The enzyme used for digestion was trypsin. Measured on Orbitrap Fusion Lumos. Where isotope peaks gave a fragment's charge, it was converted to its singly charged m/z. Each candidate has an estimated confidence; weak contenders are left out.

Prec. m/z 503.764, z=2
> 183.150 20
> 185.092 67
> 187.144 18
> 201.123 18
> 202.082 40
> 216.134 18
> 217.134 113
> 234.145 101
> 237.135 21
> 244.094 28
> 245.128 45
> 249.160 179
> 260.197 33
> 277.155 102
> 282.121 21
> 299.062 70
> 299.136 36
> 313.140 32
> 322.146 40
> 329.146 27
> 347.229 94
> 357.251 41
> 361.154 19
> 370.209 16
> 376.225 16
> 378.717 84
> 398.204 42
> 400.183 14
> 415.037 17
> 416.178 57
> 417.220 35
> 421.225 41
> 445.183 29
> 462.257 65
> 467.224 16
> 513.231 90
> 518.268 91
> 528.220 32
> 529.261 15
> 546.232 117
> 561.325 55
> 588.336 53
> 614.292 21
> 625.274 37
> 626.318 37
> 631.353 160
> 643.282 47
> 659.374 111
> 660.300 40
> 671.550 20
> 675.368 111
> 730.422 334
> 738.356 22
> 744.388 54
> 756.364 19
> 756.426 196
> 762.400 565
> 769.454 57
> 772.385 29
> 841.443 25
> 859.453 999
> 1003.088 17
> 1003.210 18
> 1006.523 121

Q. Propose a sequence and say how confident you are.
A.
- FPSNVDISK: secure, 99%

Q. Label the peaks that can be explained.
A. 859.453 (y8) | 762.400 (y7) | 1006.523 (precursor) | 217.134 (a2) | 675.368 (y6) | 234.145 (y2) | 347.229 (y3) | 513.231 (internal PSNVD) | 185.092 (internal PS) | 462.257 (y4) | 416.178 (internal SNVD) | 561.325 (y5) | 744.388 (y7-H2O) | 245.128 (b2) | 398.204 (internal PSNV) | 421.225 (y8-H2O++) | 202.082 (internal SN) | 660.300 (b6) | 626.318 (internal PSNVDI) | 299.136 (internal PSN) | 329.146 (internal NVD) | 841.443 (y8-H2O) | 756.364 (b7-NH3) | 216.134 (y2-H2O) | 201.123 (internal IS)

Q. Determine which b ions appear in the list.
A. b2 and b6.